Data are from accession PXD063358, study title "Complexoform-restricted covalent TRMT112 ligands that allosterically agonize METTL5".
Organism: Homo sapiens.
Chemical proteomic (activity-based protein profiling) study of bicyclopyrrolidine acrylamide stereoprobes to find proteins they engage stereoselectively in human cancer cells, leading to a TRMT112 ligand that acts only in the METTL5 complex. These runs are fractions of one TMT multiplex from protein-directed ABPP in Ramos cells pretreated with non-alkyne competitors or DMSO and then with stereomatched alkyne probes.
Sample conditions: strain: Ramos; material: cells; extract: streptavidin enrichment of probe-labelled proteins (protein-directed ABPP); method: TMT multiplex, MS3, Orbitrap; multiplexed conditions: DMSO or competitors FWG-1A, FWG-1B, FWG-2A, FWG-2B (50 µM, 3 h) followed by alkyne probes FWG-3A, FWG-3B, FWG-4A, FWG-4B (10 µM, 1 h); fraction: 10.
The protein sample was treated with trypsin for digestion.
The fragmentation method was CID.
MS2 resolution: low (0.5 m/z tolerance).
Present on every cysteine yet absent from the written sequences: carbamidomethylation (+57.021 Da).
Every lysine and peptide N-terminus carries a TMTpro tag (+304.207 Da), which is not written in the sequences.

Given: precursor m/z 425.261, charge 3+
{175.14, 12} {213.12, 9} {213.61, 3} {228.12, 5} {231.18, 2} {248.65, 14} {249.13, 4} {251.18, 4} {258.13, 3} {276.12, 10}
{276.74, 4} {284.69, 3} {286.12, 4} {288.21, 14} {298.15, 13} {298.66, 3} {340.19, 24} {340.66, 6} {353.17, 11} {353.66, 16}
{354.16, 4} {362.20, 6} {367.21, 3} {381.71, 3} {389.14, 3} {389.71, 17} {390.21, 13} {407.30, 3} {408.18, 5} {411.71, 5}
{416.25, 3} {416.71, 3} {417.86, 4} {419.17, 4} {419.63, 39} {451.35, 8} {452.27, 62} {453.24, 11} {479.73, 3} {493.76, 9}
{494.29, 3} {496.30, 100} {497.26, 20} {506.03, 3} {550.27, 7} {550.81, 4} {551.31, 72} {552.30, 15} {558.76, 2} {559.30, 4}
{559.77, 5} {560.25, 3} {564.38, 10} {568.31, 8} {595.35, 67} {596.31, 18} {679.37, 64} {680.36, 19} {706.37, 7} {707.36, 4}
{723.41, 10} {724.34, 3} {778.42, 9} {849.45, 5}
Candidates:
1. FVQVAHLR (0.99)
Formula: C53[13C]7H97N15[15N]2O13; Calculated mass: 1272.7627 Da; Intensity explained: 78%; Cleavages seen: 7 of 7; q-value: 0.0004; Measured neutral mass: 1272.761 Da
Annotation:
ion	m/z
y1	175.14
y3++	213.12
y4++	248.65
y2	288.21
y5++	298.15
b3++	340.19
y6++	362.20
b4++	389.71
y3-NH3	408.18
y7++	411.71
precursor-H2O+++	419.63
b1	452.27
b1 iso1	453.24
b6++	493.76
y4	496.30
y4 iso1	497.26
b7++	550.27
b2	551.31
b2 iso1	552.30
y5	595.35
y5 iso1	596.31
b3	679.37
b3 iso1	680.36
y6	723.41
y6 iso1	724.34
b4	778.42
b5	849.45